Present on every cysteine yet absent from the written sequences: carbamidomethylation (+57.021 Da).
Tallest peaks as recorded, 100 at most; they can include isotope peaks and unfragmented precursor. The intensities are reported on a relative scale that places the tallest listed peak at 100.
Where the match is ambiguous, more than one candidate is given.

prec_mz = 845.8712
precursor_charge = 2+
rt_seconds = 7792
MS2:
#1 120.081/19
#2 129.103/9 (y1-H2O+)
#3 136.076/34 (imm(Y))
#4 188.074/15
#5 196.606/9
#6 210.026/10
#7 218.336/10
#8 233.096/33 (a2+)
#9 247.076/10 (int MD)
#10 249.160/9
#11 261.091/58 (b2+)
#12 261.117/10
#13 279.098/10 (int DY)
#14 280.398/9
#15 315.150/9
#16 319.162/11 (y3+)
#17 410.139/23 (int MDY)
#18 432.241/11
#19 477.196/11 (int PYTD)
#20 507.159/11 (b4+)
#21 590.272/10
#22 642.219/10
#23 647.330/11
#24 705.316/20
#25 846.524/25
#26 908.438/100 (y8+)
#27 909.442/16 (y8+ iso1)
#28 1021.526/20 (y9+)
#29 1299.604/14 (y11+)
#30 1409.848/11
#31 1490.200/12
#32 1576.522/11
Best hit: MEMDYLPYTDLN[+0.9840]GK (prob. 0.90)
Elemental formula: C74H111N15O26S2
Share of listed intensity explained: 62%
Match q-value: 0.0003
From protein: Uncharacterized protein (LtaPh_3001100, A0A640KMV1)
Observed mass: 1689.728 Da
Stretches of unproven order: M1-E2, P7-L11, N12-K14

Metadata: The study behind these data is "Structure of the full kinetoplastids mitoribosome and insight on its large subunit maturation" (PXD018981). The study's record names Leishmania tarentolae and Trypanosoma cruzi cruzi. Proteolysis was carried out with trypsin. Spectra were acquired on Q Exactive.